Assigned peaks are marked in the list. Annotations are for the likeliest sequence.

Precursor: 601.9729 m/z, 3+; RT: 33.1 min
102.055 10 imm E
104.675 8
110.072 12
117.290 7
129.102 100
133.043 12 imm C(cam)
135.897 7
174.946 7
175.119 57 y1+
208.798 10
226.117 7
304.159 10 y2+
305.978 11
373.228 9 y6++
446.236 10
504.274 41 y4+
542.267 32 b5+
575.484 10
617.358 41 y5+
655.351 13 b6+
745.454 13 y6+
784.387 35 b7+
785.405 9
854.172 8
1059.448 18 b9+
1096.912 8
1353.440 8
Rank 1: AARQDLEC[Carbamidomethyl]DKISLER 99%
Mods: carbamidomethylation on C8 | Calculated mass: 1802.8945 Da | Precursor error: +1.3 ppm | Matched intensity: 57% | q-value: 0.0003 | From protein: Cingulin-like protein 1 (CGNL1, Q0VF96) | Protein positions: 1110-1124 | Protein's organism: Homo sapiens | Observed mass: 1802.897 Da | Stretches of unproven order: A1-D5, C8-D9, S12-L13

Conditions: Sample source (organism): Homo sapiens. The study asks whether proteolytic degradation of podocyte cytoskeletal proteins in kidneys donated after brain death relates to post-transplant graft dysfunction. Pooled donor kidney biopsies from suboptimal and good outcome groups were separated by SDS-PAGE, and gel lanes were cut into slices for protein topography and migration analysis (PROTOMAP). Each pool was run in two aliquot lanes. Proteolytic enzyme: trypsin. Acquisition was done on Q Exactive HF.